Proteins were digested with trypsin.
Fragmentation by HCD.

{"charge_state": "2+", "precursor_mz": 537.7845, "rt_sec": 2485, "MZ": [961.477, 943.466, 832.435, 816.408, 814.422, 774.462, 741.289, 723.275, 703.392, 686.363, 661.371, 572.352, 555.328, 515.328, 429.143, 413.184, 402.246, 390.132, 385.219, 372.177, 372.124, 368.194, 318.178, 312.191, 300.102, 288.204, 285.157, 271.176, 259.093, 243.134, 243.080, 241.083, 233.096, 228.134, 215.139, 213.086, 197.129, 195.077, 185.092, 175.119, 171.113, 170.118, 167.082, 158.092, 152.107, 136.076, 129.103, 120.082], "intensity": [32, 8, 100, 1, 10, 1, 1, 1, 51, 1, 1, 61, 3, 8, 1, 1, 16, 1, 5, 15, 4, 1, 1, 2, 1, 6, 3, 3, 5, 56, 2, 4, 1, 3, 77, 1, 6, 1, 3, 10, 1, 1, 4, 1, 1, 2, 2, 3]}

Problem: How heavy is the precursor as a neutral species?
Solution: It comes to 1073.554 Da, via (m/z − 1.00728) × 2.

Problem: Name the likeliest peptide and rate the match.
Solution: LEEMGLNLR, 99%

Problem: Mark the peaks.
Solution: 158.092 [y1-NH3] | 171.113 [int. GL] | 175.119 [y1] | 215.139 [a2] | 228.134 [int. LN] | 241.083 [int. EE-H2O] | 243.134 [b2] | 259.093 [int. EE] | 271.176 [y2-NH3] | 285.157 [int. GLN] | 288.204 [y2] | 372.124 [int. EEM-H2O] | 372.177 [b3] | 385.219 [y3-NH3] | 390.132 [int. EEM] | 402.246 [y3] | 515.328 [y4] | 555.328 [y5-NH3] | 572.352 [y5] | 686.363 [y6-NH3] | 703.392 [y6] | 814.422 [y7-H2O] | 832.435 [y7] | 943.466 [y8-H2O] | 961.477 [y8]

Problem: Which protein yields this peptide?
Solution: Rab11 family-interacting protein 1 (RAB11FIP1, Q6WKZ4), residues 791 to 799.

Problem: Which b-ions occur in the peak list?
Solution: b2 and b3.